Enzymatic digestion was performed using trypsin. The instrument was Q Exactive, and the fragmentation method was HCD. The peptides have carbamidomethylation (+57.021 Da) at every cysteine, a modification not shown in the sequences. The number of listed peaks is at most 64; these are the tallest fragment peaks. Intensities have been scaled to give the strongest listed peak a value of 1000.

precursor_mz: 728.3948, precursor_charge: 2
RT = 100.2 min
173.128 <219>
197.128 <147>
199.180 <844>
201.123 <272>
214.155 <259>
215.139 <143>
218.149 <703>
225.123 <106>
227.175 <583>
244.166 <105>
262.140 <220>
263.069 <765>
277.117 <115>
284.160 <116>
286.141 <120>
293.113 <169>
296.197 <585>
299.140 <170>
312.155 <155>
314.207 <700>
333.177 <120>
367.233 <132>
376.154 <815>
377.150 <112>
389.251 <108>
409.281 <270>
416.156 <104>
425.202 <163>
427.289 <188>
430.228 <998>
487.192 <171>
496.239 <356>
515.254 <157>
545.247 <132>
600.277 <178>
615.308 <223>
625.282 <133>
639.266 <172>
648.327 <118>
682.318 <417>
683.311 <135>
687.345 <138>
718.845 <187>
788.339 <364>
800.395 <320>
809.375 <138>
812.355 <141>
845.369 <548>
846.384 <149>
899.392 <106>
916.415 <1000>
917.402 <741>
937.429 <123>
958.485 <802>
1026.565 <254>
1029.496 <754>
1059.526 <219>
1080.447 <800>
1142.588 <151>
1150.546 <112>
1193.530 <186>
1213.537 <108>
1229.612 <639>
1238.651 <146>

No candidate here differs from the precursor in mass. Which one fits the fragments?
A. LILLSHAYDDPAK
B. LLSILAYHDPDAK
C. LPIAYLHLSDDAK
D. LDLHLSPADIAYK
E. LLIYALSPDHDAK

B fits best. b and y ions with a match: 9 for A, 17 for B, 4 for C, 0 for D and 7 for E.

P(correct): 0.99
Identified fragments:
218.15,y2
333.18,y3
430.23,y4
545.25,y5
682.32,y6
845.37,y7
916.42,y8
1029.50,y9
515.25,y9 2+
1142.59,y10
1229.61,y11
615.31,y11 2+
227.18,b2
314.21,b3
427.29,b4
1026.57,b9
1238.65,b11
201.12,y2-NH3
899.39,y8-NH3
296.20,b3-H2O
409.28,b4-H2O
199.18,a2
416.16,internal YHD
487.19,internal AYHD
Another precursor seems to contribute: M[Oxidation]DLYEYEAYDK, 2+, precursor 728.30. Ions: y2 262.14, b2 263.07, b3 376.15, y3 425.20, y4 496.24, y5 625.28, y6 788.34, y8 1080.45, y9 1193.53